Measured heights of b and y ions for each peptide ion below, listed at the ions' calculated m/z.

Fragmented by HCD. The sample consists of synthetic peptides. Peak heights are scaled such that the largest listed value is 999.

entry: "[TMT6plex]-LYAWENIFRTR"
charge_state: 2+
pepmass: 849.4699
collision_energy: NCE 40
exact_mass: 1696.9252
peak_mz: [175.119, 276.167, 343.254, 432.268, 506.318, 561.296, 577.355, 579.336, 678.346, 692.420, 711.890, 762.414, 763.434, 806.463, 892.477, 935.506, 1006.520, 1119.604, 1121.585, 1192.622, 1266.672, 1355.686, 1523.821]
rel_int: [310, 180, 999, 40, 619, 30, 549, 40, 50, 30, 60, 60, 230, 100, 330, 50, 470, 120, 70, 60, 70, 60, 150]
annotation: ["y1", "y2", "b1", "y3", "b2", "y8++", "b3", "y4", "y10++", "y5", "b9++", "b10++", "b4", "y6", "b5", "y7", "b6", "b7", "y8", "y9", "b8", "y10", "b10"]

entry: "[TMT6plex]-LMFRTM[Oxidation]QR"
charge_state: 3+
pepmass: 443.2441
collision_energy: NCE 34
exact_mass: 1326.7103
peak_mz: [175.119, 303.178, 343.254, 389.236, 439.760, 474.295, 551.261, 621.363]
rel_int: [571, 285, 571, 571, 143, 999, 285, 285]
annotation: ["y1", "y2", "b1", "b4++", "b5++", "b2", "y4", "b3"]

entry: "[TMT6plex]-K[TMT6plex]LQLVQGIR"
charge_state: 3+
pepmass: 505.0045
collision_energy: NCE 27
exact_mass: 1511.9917
peak_mz: [175.119, 294.218, 345.224, 350.760, 414.789, 471.331, 473.283, 520.865, 572.352, 584.895, 613.405, 669.947, 685.436, 813.494, 926.578]
rel_int: [699, 220, 40, 260, 589, 480, 160, 509, 200, 380, 999, 519, 210, 100, 70]
annotation: ["y1", "b1++", "y3", "b2++", "b3++", "b4++", "y4", "b5++", "y5", "b6++", "b7++", "b8++", "y6", "y7", "y8"]

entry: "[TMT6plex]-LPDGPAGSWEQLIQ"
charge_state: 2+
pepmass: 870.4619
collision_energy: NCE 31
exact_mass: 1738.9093
peak_mz: [147.076, 260.160, 343.254, 373.245, 440.307, 501.303, 555.334, 612.355, 709.408, 780.445, 837.467, 924.499, 1110.578, 1239.621, 1367.679, 1397.670, 1480.763, 1593.847]
rel_int: [939, 859, 849, 70, 20, 50, 649, 250, 30, 639, 430, 999, 470, 380, 390, 20, 210, 40]
annotation: ["y1", "y2", "b1", "y3", "b2", "y4", "b3", "b4", "b5", "b6", "b7", "b8", "b9", "b10", "b11", "y13", "b12", "b13"]

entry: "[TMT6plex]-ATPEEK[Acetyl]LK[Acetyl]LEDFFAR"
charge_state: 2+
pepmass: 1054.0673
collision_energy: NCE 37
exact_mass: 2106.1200
peak_mz: [175.119, 246.156, 301.207, 393.224, 402.255, 520.795, 540.293, 605.848, 628.350, 655.320, 740.396, 757.393, 784.362, 897.446, 927.498, 1040.583, 1067.552, 1180.636, 1210.688, 1323.772, 1350.742, 1452.815, 1479.784, 1567.842, 1608.827, 1705.880]
rel_int: [300, 70, 769, 80, 599, 10, 999, 30, 110, 210, 20, 130, 70, 110, 180, 130, 130, 100, 80, 20, 100, 10, 50, 20, 10, 100]
annotation: ["y1", "y2", "b1", "y3", "b2", "b7++", "y4", "b8++", "b4", "y5", "y11++", "b5", "y6", "y7", "b6", "b7", "y8", "y9", "b8", "b9", "y10", "b10", "y11", "b11", "y12", "y13"]

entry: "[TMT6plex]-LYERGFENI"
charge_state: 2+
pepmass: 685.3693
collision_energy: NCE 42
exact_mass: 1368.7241
peak_mz: [132.102, 246.145, 343.254, 396.234, 424.745, 498.279, 506.318, 562.801, 619.822, 635.360, 735.378, 864.421, 1027.484, 1124.594]
rel_int: [166, 240, 999, 426, 148, 111, 851, 666, 259, 925, 426, 130, 611, 92]
annotation: ["y1", "y2", "b1", "b4++", "b5++", "b6++", "b2", "b7++", "b8++", "b3", "y6", "y7", "y8", "b7"]

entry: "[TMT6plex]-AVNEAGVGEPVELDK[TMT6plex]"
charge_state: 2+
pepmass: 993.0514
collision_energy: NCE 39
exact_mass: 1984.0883
peak_mz: [301.207, 376.276, 400.276, 491.303, 514.319, 604.387, 643.361, 714.398, 733.429, 771.420, 832.498, 870.488, 927.510, 929.551, 1056.552, 1058.593, 1115.615, 1153.605, 1214.683, 1252.673, 1271.704, 1342.742, 1381.716, 1471.784, 1585.827, 1609.827]
rel_int: [609, 999, 370, 190, 240, 200, 370, 220, 150, 350, 20, 190, 110, 370, 210, 20, 160, 20, 30, 20, 70, 50, 20, 10, 20, 30]
annotation: ["b1", "y1", "b2", "y2", "b3", "y3", "b4", "b5", "y4", "b6", "y5", "b7", "b8", "y6", "b9", "y7", "y8", "b10", "y9", "b11", "y10", "y11", "b12", "y12", "y13", "b14"]

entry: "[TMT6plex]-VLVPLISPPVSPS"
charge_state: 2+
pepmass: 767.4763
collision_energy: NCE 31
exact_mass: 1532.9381
peak_mz: [203.103, 290.135, 486.256, 583.309, 638.444, 864.612, 951.644, 1048.697, 1244.818, 1331.850]
rel_int: [829, 390, 210, 40, 999, 40, 40, 350, 50, 80]
annotation: ["y2", "y3", "y5", "y6", "b4", "b6", "b7", "b8", "b10", "b11"]

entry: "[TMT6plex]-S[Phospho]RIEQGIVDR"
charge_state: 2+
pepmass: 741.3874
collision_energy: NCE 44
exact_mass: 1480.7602
peak_mz: [175.119, 290.146, 389.214, 502.298, 543.307, 559.320, 687.378, 816.421, 929.505, 1192.629]
rel_int: [999, 70, 40, 20, 20, 70, 70, 60, 60, 50]
annotation: ["y1", "y2", "y3", "y4", "y9++", "y5", "y6", "y7", "y8", "b8"]

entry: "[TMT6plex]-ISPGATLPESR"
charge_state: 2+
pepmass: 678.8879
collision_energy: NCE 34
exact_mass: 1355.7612
peak_mz: [175.119, 262.151, 343.254, 430.286, 464.248, 488.246, 507.764, 601.330, 655.398, 702.378, 756.445, 773.415, 830.437, 869.529, 927.489, 1014.521, 1095.625, 1182.657]
rel_int: [230, 999, 779, 589, 20, 160, 20, 50, 110, 50, 210, 20, 40, 220, 320, 400, 140, 40]
annotation: ["y1", "y2", "b1", "b2", "y9++", "y4", "y10++", "y5", "b5", "y6", "b6", "y7", "y8", "b7", "y9", "y10", "b9", "b10"]

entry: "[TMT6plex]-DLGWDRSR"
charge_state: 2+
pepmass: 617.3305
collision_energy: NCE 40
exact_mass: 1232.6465
peak_mz: [175.119, 262.151, 345.197, 388.694, 418.252, 445.236, 458.281, 486.759, 515.303, 530.275, 701.382, 776.380, 816.409, 889.464, 972.510]
rel_int: [889, 589, 999, 30, 410, 360, 250, 200, 380, 280, 250, 70, 749, 150, 90]
annotation: ["y1", "y2", "b1", "y6++", "y3", "y7++", "b2", "b6++", "b3", "b7++", "b4", "y6", "b5", "y7", "b6"]

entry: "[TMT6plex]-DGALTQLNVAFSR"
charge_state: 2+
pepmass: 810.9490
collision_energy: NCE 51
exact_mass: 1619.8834
peak_mz: [175.119, 262.151, 345.197, 402.219, 409.219, 473.256, 480.257, 579.325, 586.340, 687.387, 693.368, 806.452, 815.446, 928.530, 1042.573, 1276.701]
rel_int: [370, 100, 420, 480, 40, 999, 60, 30, 599, 230, 20, 10, 220, 30, 20, 10]
annotation: ["y1", "y2", "b1", "b2", "y3", "b3", "y4", "y5", "b4", "b5", "y6", "y7", "b6", "b7", "b8", "y12"]

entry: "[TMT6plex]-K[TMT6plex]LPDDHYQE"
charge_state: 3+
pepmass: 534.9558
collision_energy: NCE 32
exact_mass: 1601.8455
peak_mz: [148.060, 276.119, 294.218, 350.760, 439.182, 456.800, 514.313, 582.843, 664.374, 1027.619]
rel_int: [30, 70, 30, 50, 20, 220, 999, 749, 130, 10]
annotation: ["y1", "y2", "b1++", "b2++", "y3", "b4++", "b5++", "b6++", "b7++", "b5"]

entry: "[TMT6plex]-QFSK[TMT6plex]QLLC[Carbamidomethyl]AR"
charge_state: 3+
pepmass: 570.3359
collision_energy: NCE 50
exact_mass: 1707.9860
peak_mz: [120.081, 175.119, 246.156, 358.229, 406.187, 475.297, 505.297, 519.271, 539.326, 592.329, 595.869, 632.355, 676.390, 760.413]
rel_int: [400, 999, 250, 789, 160, 450, 340, 190, 370, 260, 70, 140, 40, 100]
annotation: ["imm(F)", "y1", "y2", "b1", "y3", "b4++", "b2", "y4", "b5++", "b3", "b6++", "y5", "y9++", "y6"]